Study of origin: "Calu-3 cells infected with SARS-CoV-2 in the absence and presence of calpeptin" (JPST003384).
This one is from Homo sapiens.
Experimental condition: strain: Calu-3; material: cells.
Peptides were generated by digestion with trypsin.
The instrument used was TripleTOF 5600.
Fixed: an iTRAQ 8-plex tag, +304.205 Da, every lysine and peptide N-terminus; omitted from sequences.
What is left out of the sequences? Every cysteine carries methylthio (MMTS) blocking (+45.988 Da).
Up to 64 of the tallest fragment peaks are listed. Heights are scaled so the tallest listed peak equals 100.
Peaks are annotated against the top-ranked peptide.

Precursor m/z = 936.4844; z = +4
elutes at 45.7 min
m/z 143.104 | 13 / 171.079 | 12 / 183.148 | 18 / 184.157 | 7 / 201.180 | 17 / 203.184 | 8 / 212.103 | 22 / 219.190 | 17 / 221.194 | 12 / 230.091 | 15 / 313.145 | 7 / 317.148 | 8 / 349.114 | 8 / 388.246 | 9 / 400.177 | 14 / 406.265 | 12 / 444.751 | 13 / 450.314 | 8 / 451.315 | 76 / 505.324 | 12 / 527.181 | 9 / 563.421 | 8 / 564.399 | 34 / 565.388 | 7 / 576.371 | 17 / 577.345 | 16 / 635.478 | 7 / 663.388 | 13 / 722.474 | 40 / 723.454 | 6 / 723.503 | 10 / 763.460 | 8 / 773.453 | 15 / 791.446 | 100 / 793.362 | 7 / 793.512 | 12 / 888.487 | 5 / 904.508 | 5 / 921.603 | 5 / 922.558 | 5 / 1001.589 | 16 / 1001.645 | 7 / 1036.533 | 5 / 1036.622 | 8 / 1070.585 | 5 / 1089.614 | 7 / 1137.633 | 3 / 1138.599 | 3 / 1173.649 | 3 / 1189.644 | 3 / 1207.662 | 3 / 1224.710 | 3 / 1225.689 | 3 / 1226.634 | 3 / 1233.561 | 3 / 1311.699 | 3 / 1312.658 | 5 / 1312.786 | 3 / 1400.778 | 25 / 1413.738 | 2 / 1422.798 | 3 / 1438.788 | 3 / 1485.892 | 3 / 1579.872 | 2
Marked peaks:
| m/z | ion |
|---|---|
| 388.25 | y5-H2O++ |
| 406.27 | b1 |
| 451.32 | y1 |
| 505.32 | b2 |
| 564.40 | y2 |
| 576.37 | b3 |
| 663.39 | b4 |
| 722.47 | y4 |
| 763.46 | a5 |
| 773.45 | b5-H2O |
| 791.45 | b5 |
| 793.51 | y5 |
| 1001.59 | b7 |
| 1137.63 | y8 |
| 1189.64 | b9 |
| 1207.66 | y9-NH3 |
| 1311.70 | y10 |
| 1400.78 | b11-H2O |
ID: TVASQPISTQTLVEGENDEQSSTDQASAIK
Certainty: 90%
PTMs: only the fixed ones
Elemental formula: C142[13C]14H260N42[15N]2O61
Calculated mass: 3741.9006 Da
Error: +2.1 ppm
Cleavages seen: 13 of 29
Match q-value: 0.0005
Taxon: Homo sapiens